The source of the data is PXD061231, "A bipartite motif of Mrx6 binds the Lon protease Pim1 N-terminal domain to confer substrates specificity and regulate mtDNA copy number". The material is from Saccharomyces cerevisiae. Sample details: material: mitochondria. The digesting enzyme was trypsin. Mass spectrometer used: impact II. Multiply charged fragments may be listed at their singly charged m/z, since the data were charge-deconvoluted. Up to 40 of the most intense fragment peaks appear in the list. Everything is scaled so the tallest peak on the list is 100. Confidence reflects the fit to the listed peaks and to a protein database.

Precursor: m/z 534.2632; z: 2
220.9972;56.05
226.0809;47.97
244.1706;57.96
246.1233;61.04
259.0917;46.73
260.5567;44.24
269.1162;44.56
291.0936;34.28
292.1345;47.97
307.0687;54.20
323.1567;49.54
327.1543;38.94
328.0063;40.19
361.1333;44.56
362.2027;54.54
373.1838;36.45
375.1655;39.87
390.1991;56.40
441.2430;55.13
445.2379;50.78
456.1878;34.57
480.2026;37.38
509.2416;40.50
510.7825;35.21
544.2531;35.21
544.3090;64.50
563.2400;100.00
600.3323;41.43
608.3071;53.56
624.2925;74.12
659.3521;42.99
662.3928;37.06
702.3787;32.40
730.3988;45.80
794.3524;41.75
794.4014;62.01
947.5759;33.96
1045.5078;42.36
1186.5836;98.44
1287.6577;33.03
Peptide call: SWSVVM(+15.99)QSK (confidence 90%)
Molecular formula: C46H74N12O15S | Calculated mass: 1066.5117 Da | Intensity explained: 20% | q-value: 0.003
Peak annotations:
220.9972;56.05 [?]
226.0809;47.97 [?]
244.1706;57.96 [?]
246.1233;61.04 [a2]
259.0917;46.73 [?]
260.5567;44.24 [?]
269.1162;44.56 [?]
291.0936;34.28 [?]
292.1345;47.97 [?]
307.0687;54.20 [?]
323.1567;49.54 [?]
327.1543;38.94 [?]
328.0063;40.19 [?]
361.1333;44.56 [?]
362.2027;54.54 [y3]
373.1838;36.45 [?]
375.1655;39.87 [?]
390.1991;56.40 [?]
441.2430;55.13 [?]
445.2379;50.78 [y4-CH4SO]
456.1878;34.57 [?]
480.2026;37.38 [?]
509.2416;40.50 [y4]
510.7825;35.21 [?]
544.2531;35.21 [?]
544.3090;64.50 [y5-CH4SO]
563.2400;100.00 [?]
600.3323;41.43 [?]
608.3071;53.56 [y5]
624.2925;74.12 [?]
659.3521;42.99 [?]
662.3928;37.06 [?]
702.3787;32.40 [?]
730.3988;45.80 [?]
794.3524;41.75 [?]
794.4014;62.01 [y7]
947.5759;33.96 [?]
1045.5078;42.36 [?]
1186.5836;98.44 [?]
1287.6577;33.03 [?]